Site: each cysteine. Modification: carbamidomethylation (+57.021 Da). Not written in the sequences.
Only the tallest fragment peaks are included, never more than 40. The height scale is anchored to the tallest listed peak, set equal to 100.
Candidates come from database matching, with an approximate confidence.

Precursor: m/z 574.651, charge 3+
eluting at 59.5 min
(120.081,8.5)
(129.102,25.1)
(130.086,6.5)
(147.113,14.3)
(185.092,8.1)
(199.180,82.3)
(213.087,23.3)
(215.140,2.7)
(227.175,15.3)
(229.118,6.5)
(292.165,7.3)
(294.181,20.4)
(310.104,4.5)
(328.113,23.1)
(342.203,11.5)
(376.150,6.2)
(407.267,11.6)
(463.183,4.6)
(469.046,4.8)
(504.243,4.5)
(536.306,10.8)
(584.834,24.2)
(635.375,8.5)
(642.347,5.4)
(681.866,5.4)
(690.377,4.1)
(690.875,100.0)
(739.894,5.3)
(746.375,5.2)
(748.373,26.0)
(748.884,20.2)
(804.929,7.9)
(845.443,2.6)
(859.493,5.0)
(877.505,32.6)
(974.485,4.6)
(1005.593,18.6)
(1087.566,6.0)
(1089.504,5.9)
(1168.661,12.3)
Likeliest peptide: LIDPDYKELVELFK
Probability: 99%
Competing matches: nothing close
Mods: none; Chemical formula: C82H128N16O24; Protein: Protein phosphatase 1 regulatory subunit 27 (PPP1R27, Q86WC6); Residues: 136-149
Peak identities: 120.081: immonium F, 129.102: y1-H2O+, 130.086: y1-NH3+, 147.113: y1+, 185.092: internal DP-CO, 199.180: a2+, 213.087: internal DP, 227.175: b2+, 229.118: internal ID, 292.165: internal YK, 294.181: y2+, 328.113: internal DPD, 342.203: b3+, 376.150: internal PDY, 407.267: y3+, 504.243: internal PDYK, 536.306: y4+, 584.834: y9++, 635.375: y5+, 642.347: y10++, 681.866: y11-H2O++, 690.875: y11++, 746.375: internal PDYKEL, 804.929: y13++, 845.443: b7+, 859.493: y7-H2O+, 877.505: y7+, 974.485: b8+, 1005.593: y8+, 1087.566: b9+, 1168.661: y9+

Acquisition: The sample under study is from Homo sapiens. Method used for fragmentation: HCD.